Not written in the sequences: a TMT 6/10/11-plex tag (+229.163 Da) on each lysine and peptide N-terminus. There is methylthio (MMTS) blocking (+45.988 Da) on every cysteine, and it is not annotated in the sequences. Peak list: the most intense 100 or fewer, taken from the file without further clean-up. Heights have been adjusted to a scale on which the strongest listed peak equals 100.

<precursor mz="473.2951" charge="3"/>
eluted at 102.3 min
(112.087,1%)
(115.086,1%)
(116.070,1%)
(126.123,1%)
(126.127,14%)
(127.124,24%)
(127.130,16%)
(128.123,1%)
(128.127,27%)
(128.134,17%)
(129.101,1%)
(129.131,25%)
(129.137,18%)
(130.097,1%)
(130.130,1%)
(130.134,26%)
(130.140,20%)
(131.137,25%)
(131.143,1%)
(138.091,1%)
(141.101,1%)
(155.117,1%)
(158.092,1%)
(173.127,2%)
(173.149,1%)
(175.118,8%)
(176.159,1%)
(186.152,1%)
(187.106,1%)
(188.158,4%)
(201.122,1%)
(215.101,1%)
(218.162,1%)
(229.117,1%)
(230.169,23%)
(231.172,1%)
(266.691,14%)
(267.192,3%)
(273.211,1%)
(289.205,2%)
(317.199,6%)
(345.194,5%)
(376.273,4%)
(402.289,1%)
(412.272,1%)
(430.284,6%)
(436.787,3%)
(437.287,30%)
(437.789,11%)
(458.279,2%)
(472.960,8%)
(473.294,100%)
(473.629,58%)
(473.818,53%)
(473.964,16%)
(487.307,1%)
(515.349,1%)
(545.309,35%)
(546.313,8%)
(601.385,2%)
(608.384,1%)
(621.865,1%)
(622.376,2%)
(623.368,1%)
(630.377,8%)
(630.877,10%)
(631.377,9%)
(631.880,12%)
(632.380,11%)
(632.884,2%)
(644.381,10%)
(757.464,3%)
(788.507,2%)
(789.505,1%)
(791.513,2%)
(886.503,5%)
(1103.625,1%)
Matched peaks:
  112.087 imm(R-NH3)
  126.123 reporter ion
  126.127 reporter ion
  127.124 reporter ion
  127.130 reporter ion
  128.123 reporter ion
  128.127 reporter ion
  128.134 reporter ion
  129.131 reporter ion
  129.137 reporter ion
  130.130 reporter ion
  130.134 reporter ion
  130.140 reporter ion
  131.137 reporter ion
  131.143 reporter ion
  158.092 y1-NH3
  175.118 y1
  187.106 int(DV-CO)
  201.122 int(ID-CO)
  215.101 int(DV)
  229.117 int(ID)
  230.169 cleaved tag
  231.172 cleaved tag iso1
  266.691 y2(2+)
  267.192 y2(2+) iso1
  289.205 a1
  317.199 b1
  402.289 a2
  412.272 b2-H2O
  430.284 b2
  437.287 y5(2+)
  437.789 y5(2+) iso1
  473.294 precursor(3+)
  473.629 precursor(3+) iso1
  473.964 precursor(3+) iso2
  487.307 int(EK)
  515.349 y2-NH3
  545.309 b3
  546.313 b3 iso1
  644.381 b4
  757.464 b5
  886.503 b6
Interpretation: SIDVIEKR
P(correct): 99%
Modifications: only the fixed ones
Calculated monoisotopic mass: 1416.8706 Da
Precursor mass error: -5.0 ppm

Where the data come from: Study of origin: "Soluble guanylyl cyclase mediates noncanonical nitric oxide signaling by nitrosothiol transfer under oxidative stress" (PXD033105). Species listed for the study: Mus musculus and Rattus norvegicus. Digest: trypsin. Data were collected on Q Exactive HF.